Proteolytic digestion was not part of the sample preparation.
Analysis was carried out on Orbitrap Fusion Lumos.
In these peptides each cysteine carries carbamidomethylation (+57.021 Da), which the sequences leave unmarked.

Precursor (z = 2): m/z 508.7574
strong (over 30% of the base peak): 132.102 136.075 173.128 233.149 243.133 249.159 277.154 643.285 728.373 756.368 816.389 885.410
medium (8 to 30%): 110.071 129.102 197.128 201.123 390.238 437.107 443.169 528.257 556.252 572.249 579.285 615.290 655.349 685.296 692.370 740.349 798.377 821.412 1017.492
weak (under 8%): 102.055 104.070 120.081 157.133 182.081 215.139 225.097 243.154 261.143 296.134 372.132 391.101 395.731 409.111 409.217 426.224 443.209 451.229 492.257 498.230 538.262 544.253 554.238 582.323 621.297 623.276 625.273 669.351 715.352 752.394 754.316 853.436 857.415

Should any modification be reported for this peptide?
Yes; oxidation on M3.

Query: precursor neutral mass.
Taking the proton mass 1.00728 off the m/z and then multiplying by 2 gives 1015.500 Da.

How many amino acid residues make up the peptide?
Number of residues: 9.

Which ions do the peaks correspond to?
643.285 [b6] | 173.128 [a2] | 243.133 [y2-H2O] | 756.368 [b7] | 885.410 [b8] | 728.373 [a7] | 816.389 [y7] | 132.102 [y1] | 572.249 [b5] | 201.123 [b2] | 443.169 [internal M[+15.9949]SHA] | 615.290 [a6] | 692.370 [b7-CH4SO] | 579.285 [b6-CH4SO] | 821.412 [b8-CH4SO] | 798.377 [y7-H2O] | 110.071 [imm(H)] | 752.394 [y7-CH4SO] | 544.253 [a5] | 102.055 [imm(E)] | 669.351 [y6] | 372.132 [internal M[+15.9949]SH] | 261.143 [y2] | 625.273 [b6-H2O] | 296.134 [internal SHA] | 582.323 [y5] | 554.238 [b5-H2O] | 409.217 [internal SHAI] | 451.229 [internal HAIE] | 443.209 [b8^2+] | 857.415 [a8] | 225.097 [internal SH]

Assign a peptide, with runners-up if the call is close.
SLM[+15.9949]SHAIEL
Confidence: confident, 99%
Other possibilities: none found

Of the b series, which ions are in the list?
b2, b5, b6, b7 and b8.

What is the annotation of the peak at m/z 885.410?
At m/z 885.410 the ion is b8, which denotes the first 8 residues (SLMSHAIE), charge 1+.

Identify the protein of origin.
Phospholipase A-2-activating protein (PLAA, Q9Y263, Homo sapiens), residues 682 to 690.